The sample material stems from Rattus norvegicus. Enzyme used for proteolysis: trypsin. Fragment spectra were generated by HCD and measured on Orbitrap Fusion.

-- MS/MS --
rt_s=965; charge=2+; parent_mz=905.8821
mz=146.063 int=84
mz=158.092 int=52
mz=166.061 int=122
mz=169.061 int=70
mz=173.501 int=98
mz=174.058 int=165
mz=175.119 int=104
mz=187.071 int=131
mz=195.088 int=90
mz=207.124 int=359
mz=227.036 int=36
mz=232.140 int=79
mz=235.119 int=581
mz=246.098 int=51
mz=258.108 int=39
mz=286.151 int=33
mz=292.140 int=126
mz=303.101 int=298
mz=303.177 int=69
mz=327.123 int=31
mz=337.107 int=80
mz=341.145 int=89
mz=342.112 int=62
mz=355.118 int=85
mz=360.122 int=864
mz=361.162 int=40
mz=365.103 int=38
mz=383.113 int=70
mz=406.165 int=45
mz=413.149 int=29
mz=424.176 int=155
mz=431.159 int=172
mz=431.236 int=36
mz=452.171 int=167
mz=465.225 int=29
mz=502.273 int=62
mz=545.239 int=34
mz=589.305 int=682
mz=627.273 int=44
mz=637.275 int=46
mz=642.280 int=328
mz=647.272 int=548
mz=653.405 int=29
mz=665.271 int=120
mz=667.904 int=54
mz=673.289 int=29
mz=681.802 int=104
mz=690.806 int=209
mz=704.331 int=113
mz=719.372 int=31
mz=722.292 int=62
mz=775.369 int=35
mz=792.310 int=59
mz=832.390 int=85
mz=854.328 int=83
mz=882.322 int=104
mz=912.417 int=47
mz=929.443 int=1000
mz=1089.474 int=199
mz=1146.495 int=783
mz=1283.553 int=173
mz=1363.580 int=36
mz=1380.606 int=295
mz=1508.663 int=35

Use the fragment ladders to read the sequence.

The precursor has m/z 905.8821 and charge 2+, which gives a neutral mass of 1809.750 Da.

Stepping through the y ions from the C-terminus, beginning from water plus a proton (19.018):
y1 175.119: +156.101 = R
y2 232.140: +57.021 = G
y3 303.177: +71.037 = A
y4 431.236: +128.059 = Q
y5 502.273: +71.037 = A
y6 589.305: +87.032 = S
y7 704.331: +115.026 = D
y8 775.369: +71.038 = A
y9 832.390: +57.021 = G
y10 929.443: +97.053 = P
y11 1089.474: +160.031 = C(+57.02)
y12 1146.495: +57.021 = G
y13 1283.553: +137.058 = H
y14 1380.606: +97.053 = P
y 1508.663: +128.057 = a gap, perhaps Q, or A + G
From the last y ion to the whole peptide (MH+): 302.09 = residues left unassigned

Start at 1.007 (a proton) and follow the b series from the N-terminus:
b1 174.058: +173.051 = M with the terminal +42.01
b2 303.101: +129.043 = E
b3 360.122: +57.021 = G
b4 431.159: +71.037 = A
b6 665.271: +234.112 = a gap, perhaps A + Y, or F + S, or H + P
b7 722.292: +57.021 = G
b8 882.322: +160.030 = C(+57.02)

matched_peptide = (ac)-MEGAPHGC(cam)PGADSAQAGR; calculated_mass = 1809.752 Da.

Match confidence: near certain
Ion assignments:
175.119  y1
232.140  y2
303.177  y3
431.236  y4
502.273  y5
589.305  y6
704.331  y7
775.369  y8
832.390  y9
929.443  y10
465.225  y10++
1089.474  y11
545.239  y11++
1146.495  y12
1283.553  y13
642.280  y13++
1380.606  y14
690.806  y14++
1508.663  y16
174.058  b1
303.101  b2
360.122  b3
431.159  b4
665.271  b6
722.292  b7
882.322  b8
158.092  y1-NH3
286.151  y3-NH3
912.417  y10-NH3
1363.580  y14-NH3
681.802  y14-H2O++
342.112  b3-H2O
413.149  b4-H2O
146.063  a1
637.275  a6
854.328  a8
169.061  EG-H2O internal
187.071  EG internal
195.088  HG internal
207.124  PH-CO internal
235.119  PH internal
258.108  EGA internal
292.140  PHG internal
341.145  PGAD internal
355.118  HGC(cam) internal
452.171  PHGC(cam) internal